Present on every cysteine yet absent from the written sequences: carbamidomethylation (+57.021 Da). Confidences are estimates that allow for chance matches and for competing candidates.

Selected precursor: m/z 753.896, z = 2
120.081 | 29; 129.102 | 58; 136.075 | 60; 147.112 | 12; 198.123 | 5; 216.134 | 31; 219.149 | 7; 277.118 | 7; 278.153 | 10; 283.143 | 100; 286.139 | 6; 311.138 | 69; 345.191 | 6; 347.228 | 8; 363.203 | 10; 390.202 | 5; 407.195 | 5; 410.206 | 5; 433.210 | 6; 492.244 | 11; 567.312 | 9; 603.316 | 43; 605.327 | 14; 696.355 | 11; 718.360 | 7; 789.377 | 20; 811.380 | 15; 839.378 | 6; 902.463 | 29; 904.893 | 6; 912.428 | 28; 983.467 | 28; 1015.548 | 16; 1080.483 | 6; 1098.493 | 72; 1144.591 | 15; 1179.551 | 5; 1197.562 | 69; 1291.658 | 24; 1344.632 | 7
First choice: SKFEIIADPVEMK, probability 99%
Modifications: none; Formula: C68H111N15O21S; Calculated mass: 1505.7800 Da; Bonds covered: 9 of 12; Residues whose order the peaks leave open: S1-K2, A7-D8, P9-V10
Assignments: 147.11 = y1, 278.15 = y2, 407.20 = y3, 603.32 = y5, 789.38 = y7, 902.46 = y8, 1015.55 = y9, 1144.59 = y10, 1291.66 = y11, 216.13 = b2, 363.20 = b3, 492.24 = b4, 605.33 = b5, 129.10 = y1-H2O, 198.12 = b2-H2O, 345.19 = b3-H2O, 390.20 = int FEI, 120.08 = imm F
Probable second peptide in the scan: YFVDATDEGYTVK, charge 2, m/z 754.35; its peaks: 311.14 = b2, 347.23 = y3, 410.21 = b3, 567.31 = y5, 696.36 = y6, 811.38 = y7, 912.43 = y8, 983.47 = y9, 1098.49 = y10, 1197.56 = y11, 1344.63 = y12

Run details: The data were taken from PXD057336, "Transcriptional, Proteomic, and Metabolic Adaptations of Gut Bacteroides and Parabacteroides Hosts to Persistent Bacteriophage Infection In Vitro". The proteins were cleaved with trypsin. Mass spectrometer: Orbitrap Exploris 480. Fragmentation method: HCD.